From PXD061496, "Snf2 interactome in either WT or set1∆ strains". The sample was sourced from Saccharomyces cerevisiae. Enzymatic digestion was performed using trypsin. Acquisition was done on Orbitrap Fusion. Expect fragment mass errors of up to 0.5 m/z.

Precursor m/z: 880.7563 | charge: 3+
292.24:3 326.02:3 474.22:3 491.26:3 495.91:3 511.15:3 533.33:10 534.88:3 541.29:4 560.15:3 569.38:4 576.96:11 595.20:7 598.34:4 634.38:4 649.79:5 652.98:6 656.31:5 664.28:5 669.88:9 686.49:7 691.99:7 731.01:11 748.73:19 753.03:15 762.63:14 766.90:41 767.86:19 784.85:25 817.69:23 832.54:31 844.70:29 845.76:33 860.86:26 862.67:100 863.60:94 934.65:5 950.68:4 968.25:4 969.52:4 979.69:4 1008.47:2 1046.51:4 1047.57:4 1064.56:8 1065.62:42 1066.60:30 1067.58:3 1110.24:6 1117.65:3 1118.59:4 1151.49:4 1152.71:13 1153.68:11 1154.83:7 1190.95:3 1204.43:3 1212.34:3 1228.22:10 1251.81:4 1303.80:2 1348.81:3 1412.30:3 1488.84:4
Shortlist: {"NAPLDSKDENFASVSPAGPSSVHN[+0.9840]AK": 0.85}
Modifications: deamidation on N24 | Molecular formula: C112H174N32O42 | Monoisotopic mass: 2639.2463 Da | Precursor mass error: +0.3 ppm | Bond coverage: 11 of 25 | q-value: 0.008 | Protein match: Transcription regulatory protein SNF2 (SNF2, P22082) | Taxon: Saccharomyces cerevisiae | Order not shown by the fragments: N1-A2, P3-D5, K7-A12, P16-S20, V22-N24
Peak identities:
569.38 y5
656.31 y6 +S
533.33 y11++
1152.71 y12 +S
576.96 y12++
1251.81 y13 +V
669.88 y14++ +S
1228.22 y24++
511.15 b5
598.34 b6 +S
1488.84 b14
1212.34 b24++
832.54 b25+++ +A
1047.57 y11-H2O
1065.62 y11 or y21++
1153.68 y12 isotope